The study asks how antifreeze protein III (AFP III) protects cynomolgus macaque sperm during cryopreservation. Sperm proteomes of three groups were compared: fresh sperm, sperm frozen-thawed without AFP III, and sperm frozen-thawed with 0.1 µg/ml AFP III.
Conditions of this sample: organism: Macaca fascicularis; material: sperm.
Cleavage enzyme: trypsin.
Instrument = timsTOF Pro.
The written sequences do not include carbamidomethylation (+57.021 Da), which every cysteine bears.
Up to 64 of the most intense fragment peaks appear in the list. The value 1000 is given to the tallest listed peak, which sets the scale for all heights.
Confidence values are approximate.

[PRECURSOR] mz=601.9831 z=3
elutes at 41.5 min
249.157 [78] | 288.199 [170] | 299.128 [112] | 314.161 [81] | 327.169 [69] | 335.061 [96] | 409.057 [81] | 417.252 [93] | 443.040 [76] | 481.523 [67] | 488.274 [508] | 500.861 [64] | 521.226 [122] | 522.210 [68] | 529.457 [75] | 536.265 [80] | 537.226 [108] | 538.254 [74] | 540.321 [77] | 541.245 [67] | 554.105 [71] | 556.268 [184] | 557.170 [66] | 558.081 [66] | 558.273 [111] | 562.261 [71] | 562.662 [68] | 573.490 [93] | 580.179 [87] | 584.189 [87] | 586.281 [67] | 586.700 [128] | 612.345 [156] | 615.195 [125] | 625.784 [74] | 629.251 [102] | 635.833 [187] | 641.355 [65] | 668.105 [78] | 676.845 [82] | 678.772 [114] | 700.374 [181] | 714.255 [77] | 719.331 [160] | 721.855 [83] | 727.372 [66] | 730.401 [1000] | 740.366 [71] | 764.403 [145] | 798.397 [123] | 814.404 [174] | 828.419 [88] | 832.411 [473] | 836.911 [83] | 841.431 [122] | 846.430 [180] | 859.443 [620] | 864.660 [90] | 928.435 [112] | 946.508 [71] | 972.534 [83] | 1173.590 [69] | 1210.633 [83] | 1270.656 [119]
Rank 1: IYEKPNSIEELAELR (high, 99%)
Chemical formula: C80H130N20O27
Calculated monoisotopic mass: 1802.9414 Da
Intensity explained: 47%
Bond coverage: 9 of 14
Measured neutral mass: 1802.927 Da
Residues whose order the peaks leave open: I1-Y2, E3-K4, N6-S7, E10-L11, L14-R15
Labelled peaks: a2+ = 249.16, y2+ = 288.20, y3+ = 417.25, y4+ = 488.27, y11++ = 635.83, b6-H2O+ = 727.37, y6+ = 730.40, y13++ = 764.40, b7-H2O+ = 814.40, b7+ = 832.41, y14-H2O++ = 836.91, y7-H2O+ = 841.43, y7+ = 859.44, y8+ = 972.53, y10+ = 1173.59, y11+ = 1270.66